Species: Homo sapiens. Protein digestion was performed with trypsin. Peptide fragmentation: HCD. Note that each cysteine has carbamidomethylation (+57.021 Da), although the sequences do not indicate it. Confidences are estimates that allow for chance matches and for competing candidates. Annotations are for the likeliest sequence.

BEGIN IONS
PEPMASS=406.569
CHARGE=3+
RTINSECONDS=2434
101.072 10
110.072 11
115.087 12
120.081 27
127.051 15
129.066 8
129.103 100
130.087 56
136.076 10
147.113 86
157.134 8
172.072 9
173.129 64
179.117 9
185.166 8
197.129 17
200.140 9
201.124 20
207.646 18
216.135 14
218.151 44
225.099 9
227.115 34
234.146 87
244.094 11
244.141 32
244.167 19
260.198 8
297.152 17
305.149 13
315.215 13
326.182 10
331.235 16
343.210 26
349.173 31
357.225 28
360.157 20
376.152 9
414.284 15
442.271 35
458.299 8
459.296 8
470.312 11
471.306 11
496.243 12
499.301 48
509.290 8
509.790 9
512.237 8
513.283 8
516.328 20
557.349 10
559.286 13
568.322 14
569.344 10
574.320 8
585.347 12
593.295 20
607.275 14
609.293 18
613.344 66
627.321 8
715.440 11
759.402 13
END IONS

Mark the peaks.
147.113 is y1+, 218.151 is y2+, 331.235 is y3+, 459.296 is y4+, 574.320 is y5+, 509.290 is y9++, 201.124 is b2+, 357.225 is b3+, 179.117 is b3++, 470.312 is b4+, 759.402 is b7+, 129.103 is y1-H2O+, 130.087 is y1-NH3+, 200.140 is y2-H2O+, 442.271 is y4-NH3+, 173.129 is a2+, 101.072 is imm Q, 509.790 is y9++ isotope

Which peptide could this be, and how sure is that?
SLRLSSDQIAK
Confidence: 0.99

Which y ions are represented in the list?
y1, y2, y3, y4, y5 and y9.

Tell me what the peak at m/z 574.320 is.
m/z: 574.320 | Ion: y5+ | Description: the last 5 residues (DQIAK), charge 1+